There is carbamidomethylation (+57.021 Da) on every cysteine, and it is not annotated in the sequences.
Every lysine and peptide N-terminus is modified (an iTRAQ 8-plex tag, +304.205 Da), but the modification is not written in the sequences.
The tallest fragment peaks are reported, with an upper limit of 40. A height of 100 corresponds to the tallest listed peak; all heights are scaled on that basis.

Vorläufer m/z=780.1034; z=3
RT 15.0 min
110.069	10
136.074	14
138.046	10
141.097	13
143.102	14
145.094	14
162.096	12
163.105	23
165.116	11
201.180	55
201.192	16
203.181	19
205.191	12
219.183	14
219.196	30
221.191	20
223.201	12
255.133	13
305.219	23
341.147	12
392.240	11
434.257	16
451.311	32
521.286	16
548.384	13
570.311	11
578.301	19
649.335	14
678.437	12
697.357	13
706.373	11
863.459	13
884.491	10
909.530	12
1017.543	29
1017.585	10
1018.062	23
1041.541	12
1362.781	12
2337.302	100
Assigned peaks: 392.24 = b1, 451.31 = y1, 521.29 = b2, 578.30 = b3, 649.34 = b4, 678.44 = y3, 863.46 = b6, 909.53 = y15++, 1362.78 = y10
Possible peptides:
  SEGATILTGGSRPENLK, 90%
Chemical formula: C86[13C]14H172N28[15N]2O33
Calculated mass: 2337.3113 Da
Precursor mass error: -9.8 ppm
Matched intensity: 19%
Backbone bonds with an ion: 8 of 16

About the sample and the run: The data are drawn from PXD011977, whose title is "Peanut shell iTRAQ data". The sample was prepared from Arachis hypogaea. Experimental condition: run type: fraction series; material: shell; extract: high-pH reversed-phase peptide fraction; itraq channels: mixed treatment conditions. Proteins were digested with trypsin. Note that the instrument was TripleTOF 5600.